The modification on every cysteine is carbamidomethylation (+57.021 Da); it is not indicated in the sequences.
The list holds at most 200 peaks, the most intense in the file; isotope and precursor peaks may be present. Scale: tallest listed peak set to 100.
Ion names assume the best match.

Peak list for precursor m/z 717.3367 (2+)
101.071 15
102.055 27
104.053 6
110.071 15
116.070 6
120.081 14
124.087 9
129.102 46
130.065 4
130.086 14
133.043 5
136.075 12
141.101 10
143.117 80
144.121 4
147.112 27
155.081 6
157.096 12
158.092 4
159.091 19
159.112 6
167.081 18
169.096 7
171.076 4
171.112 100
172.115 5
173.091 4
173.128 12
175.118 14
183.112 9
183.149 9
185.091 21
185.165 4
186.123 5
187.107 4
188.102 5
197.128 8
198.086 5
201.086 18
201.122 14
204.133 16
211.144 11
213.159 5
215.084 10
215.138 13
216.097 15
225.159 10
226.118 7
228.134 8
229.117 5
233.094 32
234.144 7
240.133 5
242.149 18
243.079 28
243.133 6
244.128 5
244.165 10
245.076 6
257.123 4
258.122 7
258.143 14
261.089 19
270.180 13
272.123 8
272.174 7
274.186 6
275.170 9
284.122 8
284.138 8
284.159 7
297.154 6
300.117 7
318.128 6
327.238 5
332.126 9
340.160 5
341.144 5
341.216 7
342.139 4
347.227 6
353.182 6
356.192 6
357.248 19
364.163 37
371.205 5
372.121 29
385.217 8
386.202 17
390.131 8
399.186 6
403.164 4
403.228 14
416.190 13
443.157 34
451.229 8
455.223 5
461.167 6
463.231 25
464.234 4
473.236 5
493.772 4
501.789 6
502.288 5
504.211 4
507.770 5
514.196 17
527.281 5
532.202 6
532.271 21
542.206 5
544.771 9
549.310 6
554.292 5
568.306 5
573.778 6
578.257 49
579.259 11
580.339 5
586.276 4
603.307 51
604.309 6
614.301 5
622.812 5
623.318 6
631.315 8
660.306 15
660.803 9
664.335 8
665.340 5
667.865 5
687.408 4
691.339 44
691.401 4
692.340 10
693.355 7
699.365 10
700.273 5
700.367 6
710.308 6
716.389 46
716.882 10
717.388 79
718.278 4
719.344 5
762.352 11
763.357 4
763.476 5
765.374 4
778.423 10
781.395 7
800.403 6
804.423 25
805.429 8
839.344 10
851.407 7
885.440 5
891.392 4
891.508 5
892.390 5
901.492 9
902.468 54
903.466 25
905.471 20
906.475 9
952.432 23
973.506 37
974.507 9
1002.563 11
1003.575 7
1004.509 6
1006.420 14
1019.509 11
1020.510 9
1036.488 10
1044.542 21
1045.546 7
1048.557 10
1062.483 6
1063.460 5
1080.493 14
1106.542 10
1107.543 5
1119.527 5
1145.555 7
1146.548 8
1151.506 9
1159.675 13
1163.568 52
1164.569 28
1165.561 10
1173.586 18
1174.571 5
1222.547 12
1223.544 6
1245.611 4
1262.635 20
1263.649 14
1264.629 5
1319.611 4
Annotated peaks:
101.071: Q immonium
102.055: a1+
104.053: M immonium
129.102: y1-H2O+
130.086: y1-NH3+
147.112: y1+
159.091: W immonium
233.094: a2+
243.079: b2-H2O+
258.143: y2-NH3+
261.089: b2+
272.123: internal EAA
275.170: y2+
332.126: internal MEA
371.205: internal AWL
372.121: b3-H2O+
385.217: y3-H2O+
386.202: y3-NH3+
390.131: b3+
403.164: internal MEAA
403.228: y3+
443.157: b4-H2O+
461.167: b4+
504.211: a5+
514.196: b5-H2O+
532.202: b5+
532.271: y4+
586.276: y5-NH3+
603.307: y5+
604.309: y5+ isotope
699.365: y6-NH3+
700.273: b6-H2O+
700.367: y6-NH3+ isotope
885.440: y7-NH3+
902.468: y7+
903.466: y7+ isotope
973.506: y8+
974.507: y8+ isotope
1044.542: y9+
1045.546: y9+ isotope
1173.586: y10+
Sequence: EMEAAWLAEQQK - 0.99
Elemental formula: C62H96N16O21S; Calculated monoisotopic mass: 1432.6657 Da; Mass error: -4.8 ppm; Share of listed intensity explained: 28%; Protein: Cilia- and flagella-associated protein 53 (LOC116300754, A0A6P8IFR8); Precursor neutral mass: 1432.659 Da

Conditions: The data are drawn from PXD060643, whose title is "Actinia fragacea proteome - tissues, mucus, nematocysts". Derived from Actinia fragacea. Sample conditions: extract: SDT buffer protein extract, trypsin digest. Digestion protease: trypsin. Mass spectrometer: Q Exactive HF.